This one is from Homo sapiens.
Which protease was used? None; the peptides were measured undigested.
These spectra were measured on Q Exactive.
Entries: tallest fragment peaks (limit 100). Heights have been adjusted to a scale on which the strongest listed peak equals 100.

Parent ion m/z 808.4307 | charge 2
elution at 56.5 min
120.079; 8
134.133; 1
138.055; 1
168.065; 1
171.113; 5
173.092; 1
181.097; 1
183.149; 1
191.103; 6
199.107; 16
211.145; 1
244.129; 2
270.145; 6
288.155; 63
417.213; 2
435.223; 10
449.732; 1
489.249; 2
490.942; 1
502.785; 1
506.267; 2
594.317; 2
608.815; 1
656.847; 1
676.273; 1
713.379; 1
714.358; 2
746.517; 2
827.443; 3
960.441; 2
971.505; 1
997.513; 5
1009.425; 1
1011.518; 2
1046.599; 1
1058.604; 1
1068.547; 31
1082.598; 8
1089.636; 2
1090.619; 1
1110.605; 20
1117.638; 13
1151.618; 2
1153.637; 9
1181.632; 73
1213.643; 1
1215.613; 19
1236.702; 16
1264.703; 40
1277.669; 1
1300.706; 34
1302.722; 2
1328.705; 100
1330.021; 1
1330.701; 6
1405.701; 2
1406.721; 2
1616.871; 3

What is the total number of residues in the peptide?
A total of 15 residues.

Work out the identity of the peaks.
y2+ +TA at 191.103, y3+ +P at 288.155, y4+ +F at 435.223, y5+ +A at 506.267, y10+ at 1058.604, y13+ +EM[Oxidation]A at 1405.701, b2+ +IP at 211.145, b6+ at 714.358, b7+ +L at 827.443, b9+ +PS at 1011.518, b10+ +V at 1110.605, b11+ +A at 1181.632, b12+ +F at 1328.705, b13++ +P at 713.379, y2-H2O+ at 173.092, y3-H2O+ at 270.145, y4-H2O+ at 417.213, b10-CH4SO+ at 1046.599, b11-CH4SO+ at 1117.638, b12-CH4SO+ at 1264.703, a2+ at 183.149, a10+ at 1082.598, a11+ at 1153.637, a12+ at 1300.706, int(VA) at 171.113, int(PT-H2O) at 181.097, int(PT) at 199.107, F immonium at 120.079

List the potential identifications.
IPEM[Oxidation]ARLPSVAFPTA, very high, 99%

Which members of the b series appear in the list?
b2, b6, b7, b9, b10, b11, b12 and b13.

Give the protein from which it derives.
Neurogenic locus notch homolog protein 2 (NOTCH2, Q04721), residues 2342 to 2356.

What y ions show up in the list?
y2, y3, y4, y5, y10 and y13.